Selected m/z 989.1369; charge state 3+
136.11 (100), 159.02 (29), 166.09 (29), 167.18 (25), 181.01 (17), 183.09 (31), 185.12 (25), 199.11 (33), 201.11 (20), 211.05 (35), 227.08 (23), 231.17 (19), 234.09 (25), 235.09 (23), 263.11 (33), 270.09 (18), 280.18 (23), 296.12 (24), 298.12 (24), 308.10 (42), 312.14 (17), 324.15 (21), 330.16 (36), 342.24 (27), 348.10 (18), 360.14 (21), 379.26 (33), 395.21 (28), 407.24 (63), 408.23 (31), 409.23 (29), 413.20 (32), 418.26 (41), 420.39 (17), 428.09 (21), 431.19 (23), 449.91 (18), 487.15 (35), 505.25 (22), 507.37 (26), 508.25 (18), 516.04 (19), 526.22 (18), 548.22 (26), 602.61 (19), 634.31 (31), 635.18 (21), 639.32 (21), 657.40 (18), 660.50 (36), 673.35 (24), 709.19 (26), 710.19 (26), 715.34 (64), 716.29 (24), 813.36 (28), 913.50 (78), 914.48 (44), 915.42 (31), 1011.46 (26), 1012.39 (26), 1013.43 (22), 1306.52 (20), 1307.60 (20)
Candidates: {"ETEALLQSIGIS[Phospho]PEPPLVPTPMS[Phospho]PSSK": "65%", "ETEALLQS[Phospho]IGISPEPPLVPTPMS[Phospho]PSSK": "30%"}
Localization is not certain.
Taxon: Mus musculus; Neutral mass: 2964.389 Da
Matched peaks, assuming the first:
- 234.09: y2
- 418.26: y4
- 813.36: y7
- 407.24: y7 2+
- 1011.46: y9
- 709.19: y13 2+
- 231.17: b2
- 360.14: b3
- 431.19: b4
- 657.40: b6
- 487.15: y5-H3PO4
- 715.34: y7-H3PO4
- 660.50: y13-H3PO4 2+
- 342.24: b3-H2O
- 413.20: b4-H2O
- 526.22: b5-H2O
- 639.32: b6-H2O
- 913.50: y9-H3PO4 or y17-H3PO4 2+

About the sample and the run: The sample was sourced from Mus musculus. The instrument used was Orbitrap Fusion Lumos. MS2 resolution: low (0.5 m/z tolerance).